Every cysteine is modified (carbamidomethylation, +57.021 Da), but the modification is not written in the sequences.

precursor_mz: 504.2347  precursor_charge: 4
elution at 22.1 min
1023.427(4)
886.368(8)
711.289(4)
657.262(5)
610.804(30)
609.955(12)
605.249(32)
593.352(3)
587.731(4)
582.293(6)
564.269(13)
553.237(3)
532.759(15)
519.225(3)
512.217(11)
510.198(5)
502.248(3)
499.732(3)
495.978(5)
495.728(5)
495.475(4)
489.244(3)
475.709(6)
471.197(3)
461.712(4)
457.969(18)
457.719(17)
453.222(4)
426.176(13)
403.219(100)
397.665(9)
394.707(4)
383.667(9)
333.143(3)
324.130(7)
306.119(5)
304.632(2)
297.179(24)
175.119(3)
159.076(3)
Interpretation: GEHGEFHGVSGDPDYVRR
Reliability: 99%
Could also be: none
Calculated monoisotopic mass: 2012.9089 Da
Mass error: +0.4 ppm
Explained intensity: 85%
Bond coverage: 11 of 17
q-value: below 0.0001
Taxon: Ferrimicrobium acidiphilum
Precursor neutral mass: 2012.910 Da
Stretches of unproven order: G1-E2, G4-E5, G11-D12, P13-D14, Y15-R17
What each peak is:
159.08  a2
175.12  y1
297.18  y4 2+
306.12  b3-H2O
324.13  b3
394.71  y6-NH3 2+
397.67  b7 2+
403.22  y6 2+
426.18  b8 2+
453.22  y12 3+
457.72  y16 4+
457.97  y16 4+ iso1
471.20  int HGEF
475.71  b9 2+
489.24  y8 2+
499.73  p-H2O 4+
502.25  y13 3+
510.20  b5
519.23  b10 2+
532.76  y9 2+
564.27  y15 3+
582.29  y10 2+
593.35  y4
605.25  b12 2+
609.96  y16 3+
610.80  y11 2+
657.26  b6
711.29  b14 2+

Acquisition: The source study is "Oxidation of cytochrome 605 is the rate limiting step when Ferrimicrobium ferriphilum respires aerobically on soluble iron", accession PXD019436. The sample was taken from Ferrimicrobium acidiphilum DSM 19497. Experimental condition: strain: DSM 19497; material: cells. Digestion enzyme: trypsin. Mass spectrometer Orbitrap Fusion, fragmentation HCD.